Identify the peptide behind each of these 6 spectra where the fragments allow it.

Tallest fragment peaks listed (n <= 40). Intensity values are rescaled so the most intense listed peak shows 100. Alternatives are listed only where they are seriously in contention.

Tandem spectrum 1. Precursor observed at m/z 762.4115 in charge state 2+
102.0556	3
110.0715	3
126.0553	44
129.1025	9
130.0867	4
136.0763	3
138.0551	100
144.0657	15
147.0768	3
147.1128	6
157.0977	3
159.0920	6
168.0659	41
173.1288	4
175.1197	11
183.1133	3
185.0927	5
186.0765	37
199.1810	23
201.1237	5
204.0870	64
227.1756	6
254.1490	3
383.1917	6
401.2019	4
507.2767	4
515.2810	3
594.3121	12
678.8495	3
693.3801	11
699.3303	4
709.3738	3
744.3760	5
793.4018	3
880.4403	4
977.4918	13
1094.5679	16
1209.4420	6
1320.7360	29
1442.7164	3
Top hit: IISSNIVSGTTTK, carrying O-linked sugar of composition HexNAc1 (+203.079 Da) at an undetermined site (prob. 0.90)
What each peak is: 147.11 is y1 | 507.28 is y5 | 594.31 is y6 | 693.38 is y7 | 1094.57 is y11 | 227.18 is b2 | 515.28 is b5 | 129.10 is y1-H2O | 130.09 is y1-NH3 | 199.18 is a2 | 138.06 is ox HexNAc fragment | 144.07 is ox HexNAc fragment | 168.07 is ox HexNAc-2H2O | 186.08 is ox HexNAc-H2O | 204.09 is ox HexNAc | 1320.74 is Y0 | 173.13 is internal IS-CO | 183.11 is internal IS-H2O | 201.12 is internal IS

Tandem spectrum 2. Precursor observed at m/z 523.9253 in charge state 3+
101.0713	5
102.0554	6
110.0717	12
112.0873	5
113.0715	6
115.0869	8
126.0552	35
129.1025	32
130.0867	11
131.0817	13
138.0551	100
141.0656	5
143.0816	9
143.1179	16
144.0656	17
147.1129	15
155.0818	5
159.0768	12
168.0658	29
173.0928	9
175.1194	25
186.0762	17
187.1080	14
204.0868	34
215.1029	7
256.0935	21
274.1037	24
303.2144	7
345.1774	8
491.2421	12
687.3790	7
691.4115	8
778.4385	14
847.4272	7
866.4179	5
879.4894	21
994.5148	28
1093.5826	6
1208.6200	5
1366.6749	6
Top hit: ASDVDTSSSTLRK with O-linked sugar of composition HexNAc1 (+203.079 Da); the site is not settled (prob. 0.90)
What each peak is: 147.11 is y1 | 303.21 is y2 | 691.41 is y6 | 778.44 is y7 | 879.49 is y8 | 994.51 is y9 | 1093.58 is y10 | 1208.62 is y11 | 159.08 is b2 | 274.10 is b3 | 129.10 is y1-H2O | 130.09 is y1-NH3 | 141.07 is b2-H2O | 256.09 is b3-H2O | 131.08 is a2 | 138.06 is ox HexNAc fragment | 144.07 is ox HexNAc fragment | 168.07 is ox HexNAc-2H2O | 186.08 is ox HexNAc-H2O | 204.09 is ox HexNAc | 1366.67 is Y0 | 187.11 is internal DV-CO | 215.10 is internal DV | 112.09 is immonium R-NH3

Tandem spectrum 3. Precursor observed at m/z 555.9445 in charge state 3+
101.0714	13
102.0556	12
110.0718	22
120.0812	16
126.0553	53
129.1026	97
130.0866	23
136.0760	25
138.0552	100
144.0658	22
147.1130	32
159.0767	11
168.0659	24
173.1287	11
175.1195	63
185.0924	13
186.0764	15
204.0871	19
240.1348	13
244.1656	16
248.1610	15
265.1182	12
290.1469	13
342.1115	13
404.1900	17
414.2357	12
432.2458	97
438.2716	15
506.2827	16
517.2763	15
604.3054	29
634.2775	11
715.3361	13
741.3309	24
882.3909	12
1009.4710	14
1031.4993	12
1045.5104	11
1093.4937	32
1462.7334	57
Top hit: no reliable match

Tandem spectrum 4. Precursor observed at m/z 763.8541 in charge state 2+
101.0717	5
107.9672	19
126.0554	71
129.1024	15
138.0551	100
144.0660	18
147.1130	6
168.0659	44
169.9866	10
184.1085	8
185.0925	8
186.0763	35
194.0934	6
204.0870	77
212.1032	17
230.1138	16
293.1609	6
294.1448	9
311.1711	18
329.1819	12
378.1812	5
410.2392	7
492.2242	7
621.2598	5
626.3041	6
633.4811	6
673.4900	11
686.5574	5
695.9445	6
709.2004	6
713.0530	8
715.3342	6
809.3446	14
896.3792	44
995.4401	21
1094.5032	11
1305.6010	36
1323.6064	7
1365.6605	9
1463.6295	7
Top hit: no confident match

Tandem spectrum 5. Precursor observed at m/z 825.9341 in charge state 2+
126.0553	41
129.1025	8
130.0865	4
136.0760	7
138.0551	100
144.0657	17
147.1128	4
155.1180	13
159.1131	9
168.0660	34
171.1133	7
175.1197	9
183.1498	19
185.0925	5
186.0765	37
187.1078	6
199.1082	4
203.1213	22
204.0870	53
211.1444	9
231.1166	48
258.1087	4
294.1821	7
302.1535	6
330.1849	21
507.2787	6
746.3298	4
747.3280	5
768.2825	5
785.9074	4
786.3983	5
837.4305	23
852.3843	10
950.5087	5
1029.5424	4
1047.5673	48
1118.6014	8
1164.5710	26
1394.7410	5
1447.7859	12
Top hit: VMVAPISGSVTTGTK + O-linked sugar of composition HexNAc1 (+203.079 Da) (site open) (prob. 0.90)
What each peak is: 147.11 is y1 | 507.28 is y5 | 837.43 is y9 | 950.51 is y10 | 1047.57 is y11 | 1118.60 is y12 | 231.12 is b2 | 330.18 is b3 | 129.10 is y1-H2O | 130.09 is y1-NH3 | 203.12 is a2 | 138.06 is ox HexNAc fragment | 144.07 is ox HexNAc fragment | 168.07 is ox HexNAc-2H2O | 186.08 is ox HexNAc-H2O | 204.09 is ox HexNAc | 1447.79 is Y0 | 159.11 is internal SV-CO | 171.11 is internal VA | 183.15 is internal PI-CO | 187.11 is internal SV | 211.14 is internal PI | 302.15 is internal MVA

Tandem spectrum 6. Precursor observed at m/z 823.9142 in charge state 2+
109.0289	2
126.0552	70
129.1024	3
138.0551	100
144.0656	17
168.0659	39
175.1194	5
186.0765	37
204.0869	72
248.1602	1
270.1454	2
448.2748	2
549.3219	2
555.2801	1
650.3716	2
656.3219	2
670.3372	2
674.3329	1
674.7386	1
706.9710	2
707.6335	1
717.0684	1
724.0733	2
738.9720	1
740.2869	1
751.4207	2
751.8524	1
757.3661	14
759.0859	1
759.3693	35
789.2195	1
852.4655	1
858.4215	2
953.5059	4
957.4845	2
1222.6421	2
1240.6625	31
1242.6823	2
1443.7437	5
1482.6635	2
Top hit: STVTTTTTTVTK plus O-linked sugar of composition HexNAc2 (+406.159 Da), site not determined (prob. 0.90)
What each peak is: 248.16 is y2 | 448.27 is y4 | 549.32 is y5 | 650.37 is y6 | 751.42 is y7 | 852.47 is y8 | 953.51 is y9 | 129.10 is y1-H2O | 270.15 is b3-H2O | 674.33 is b7-H2O | 138.06 is ox HexNAc fragment | 144.07 is ox HexNAc fragment | 168.07 is ox HexNAc-2H2O | 186.08 is ox HexNAc-H2O | 204.09 is ox HexNAc | 1240.66 is Y0 | 1443.74 is Y1

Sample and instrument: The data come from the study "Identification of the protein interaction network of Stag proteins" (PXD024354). Organism: Homo sapiens. For digestion, trypsin was used. The measurements were made on Q Exactive. Fragment m/z values are singly charged equivalents where a charge could be assigned, and as recorded otherwise.